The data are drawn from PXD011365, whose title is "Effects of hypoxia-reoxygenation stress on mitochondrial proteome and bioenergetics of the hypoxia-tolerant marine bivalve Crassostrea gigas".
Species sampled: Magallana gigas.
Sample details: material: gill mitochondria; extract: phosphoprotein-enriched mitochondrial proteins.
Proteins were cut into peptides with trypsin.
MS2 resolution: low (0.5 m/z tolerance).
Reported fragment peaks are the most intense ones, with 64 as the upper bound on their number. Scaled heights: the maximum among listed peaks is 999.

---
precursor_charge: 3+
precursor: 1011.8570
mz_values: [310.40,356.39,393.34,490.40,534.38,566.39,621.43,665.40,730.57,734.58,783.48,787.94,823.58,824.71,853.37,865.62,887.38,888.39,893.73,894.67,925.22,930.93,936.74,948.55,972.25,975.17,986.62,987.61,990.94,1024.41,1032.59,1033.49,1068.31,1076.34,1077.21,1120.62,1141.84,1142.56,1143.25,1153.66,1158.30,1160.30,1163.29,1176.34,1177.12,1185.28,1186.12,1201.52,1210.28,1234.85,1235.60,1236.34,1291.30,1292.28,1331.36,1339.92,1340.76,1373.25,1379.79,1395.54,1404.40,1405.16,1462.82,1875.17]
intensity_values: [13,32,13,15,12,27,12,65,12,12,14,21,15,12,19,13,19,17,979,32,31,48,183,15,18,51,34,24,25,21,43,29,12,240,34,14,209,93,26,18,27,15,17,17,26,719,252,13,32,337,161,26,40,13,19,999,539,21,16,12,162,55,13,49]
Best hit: LLEPIVSMSDMLMSLATSKPTVNEADLK
Confidence: 99%
Molecular formula: C131H225N31O44S3
Monoisotopic mass: 3032.5484 Da
Explained intensity: 68%
Bond coverage: 10 of 27
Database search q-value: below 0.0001
Source protein: vesicle-fusing ATPase (CGI_10010435, K1QKK5)
Location: 683-710
Protein's organism: Magallana gigas
Precursor neutral mass: 3032.549 Da
Order not shown by the fragments: M11-K19, P20-K28
Marked peaks: b3 = 356.39; b5 = 566.39; b6 = 665.40; y25³⁺ = 893.73; y26³⁺ = 936.74; y18²⁺ = 975.17; y9 = 986.62; y9 13C = 987.61; y19²⁺ = 1032.59; y20²⁺ = 1076.34; y21²⁺ = 1141.84; y22²⁺ = 1185.28; y23²⁺ = 1234.85; y24²⁺ = 1291.30; y25²⁺ = 1339.92; y26²⁺ = 1404.40